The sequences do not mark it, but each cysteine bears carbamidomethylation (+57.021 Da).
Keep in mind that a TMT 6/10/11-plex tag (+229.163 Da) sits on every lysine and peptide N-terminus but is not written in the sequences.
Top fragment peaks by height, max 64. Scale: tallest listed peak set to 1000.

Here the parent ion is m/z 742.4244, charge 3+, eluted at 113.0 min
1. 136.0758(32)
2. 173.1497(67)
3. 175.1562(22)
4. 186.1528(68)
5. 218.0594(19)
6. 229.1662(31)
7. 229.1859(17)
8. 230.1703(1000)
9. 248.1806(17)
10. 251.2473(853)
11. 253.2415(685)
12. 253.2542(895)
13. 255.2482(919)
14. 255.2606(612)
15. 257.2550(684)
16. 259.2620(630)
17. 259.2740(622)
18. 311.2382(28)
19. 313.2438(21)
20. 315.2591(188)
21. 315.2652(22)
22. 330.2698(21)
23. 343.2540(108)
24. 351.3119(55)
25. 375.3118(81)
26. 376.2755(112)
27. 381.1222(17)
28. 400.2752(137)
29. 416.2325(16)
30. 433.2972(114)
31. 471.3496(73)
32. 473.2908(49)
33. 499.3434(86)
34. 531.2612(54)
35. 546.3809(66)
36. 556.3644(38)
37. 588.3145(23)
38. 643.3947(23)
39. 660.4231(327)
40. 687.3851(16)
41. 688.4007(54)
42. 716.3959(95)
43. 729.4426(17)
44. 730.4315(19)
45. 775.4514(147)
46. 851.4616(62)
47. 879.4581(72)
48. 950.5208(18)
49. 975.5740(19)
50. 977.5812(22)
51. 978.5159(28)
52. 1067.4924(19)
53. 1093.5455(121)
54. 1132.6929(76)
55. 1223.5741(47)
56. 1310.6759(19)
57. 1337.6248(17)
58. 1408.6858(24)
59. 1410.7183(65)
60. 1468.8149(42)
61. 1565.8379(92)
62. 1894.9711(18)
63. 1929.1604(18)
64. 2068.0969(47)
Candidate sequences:
1. IGVGCYVDKN(+0.98)NLGK (secure)
Molecular formula: C90[13C]12H168N21[15N]3O28S
Theoretical neutral mass: 2224.2494 Da
Precursor error: +0.9 ppm
Bonds covered: 12 of 13
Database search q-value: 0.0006
Observed mass: 2224.251 Da
Peak annotations: {"immonium Y": 136.0758, "tag ion": 230.1703, "a1": 315.2591, "b1": 343.2540, "y1": 376.2755, "b2": 400.2752, "y2": 433.2972, "a3": 471.3496, "b3": 499.3434, "y3": 546.3809, "b4": 556.3644, "y4-NH3": 643.3947, "y4": 660.4231, "a5": 688.4007, "b5": 716.3959, "y5": 775.4514, "a6": 851.4616, "b6": 879.4581, "b8": 1093.5455, "b10": 1565.8379}

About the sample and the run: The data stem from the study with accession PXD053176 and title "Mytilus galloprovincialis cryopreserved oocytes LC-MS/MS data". The sample derives from Mytilus galloprovincialis. Sample details: material: oocytes; multiplexed conditions: seawater control, DMSO 1.5 M, ethylene glycol 1.5 M, each cryoprotectant with flash freezing or monitored slow freezing; fraction: 5. For digestion, trypsin was used. The peptides were measured on LTQ Orbitrap Elite.